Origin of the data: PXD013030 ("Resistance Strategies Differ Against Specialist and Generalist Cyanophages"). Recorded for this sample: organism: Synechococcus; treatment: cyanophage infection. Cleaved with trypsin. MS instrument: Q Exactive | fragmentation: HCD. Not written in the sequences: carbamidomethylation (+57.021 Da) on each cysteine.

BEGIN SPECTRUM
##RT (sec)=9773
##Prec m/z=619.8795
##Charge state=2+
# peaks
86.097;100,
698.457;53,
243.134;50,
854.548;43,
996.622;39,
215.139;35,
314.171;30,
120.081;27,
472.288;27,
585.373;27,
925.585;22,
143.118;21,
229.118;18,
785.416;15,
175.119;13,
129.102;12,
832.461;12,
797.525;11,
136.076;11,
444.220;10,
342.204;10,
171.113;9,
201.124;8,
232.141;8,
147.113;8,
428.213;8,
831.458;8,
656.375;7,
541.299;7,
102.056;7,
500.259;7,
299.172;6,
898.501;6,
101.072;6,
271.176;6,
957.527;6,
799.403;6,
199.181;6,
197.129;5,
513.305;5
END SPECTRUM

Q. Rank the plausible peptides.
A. IEAAGVILPLSR
Reliability: 0.99
Runners-up: none in contention

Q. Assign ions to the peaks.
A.
m/z 86.097: Imm-L/I
m/z 698.457: y6
m/z 243.134: b2
m/z 854.548: y8
m/z 996.622: y10
m/z 215.139: a2
m/z 314.171: b3
m/z 472.288: y4
m/z 585.373: y5
m/z 925.585: y9
m/z 175.119: y1
m/z 797.525: y7
m/z 201.124: internal LS
m/z 541.299: b6
m/z 102.056: Imm-E
m/z 299.172: internal AAGV
m/z 513.305: a6

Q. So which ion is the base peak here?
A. m/z 86.097 is labelled Imm-L/I, which refers to the immonium ion of leucine or isoleucine.

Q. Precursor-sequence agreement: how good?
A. Using the theoretical m/z of 619.8770, one obtains an error of +4.1 ppm.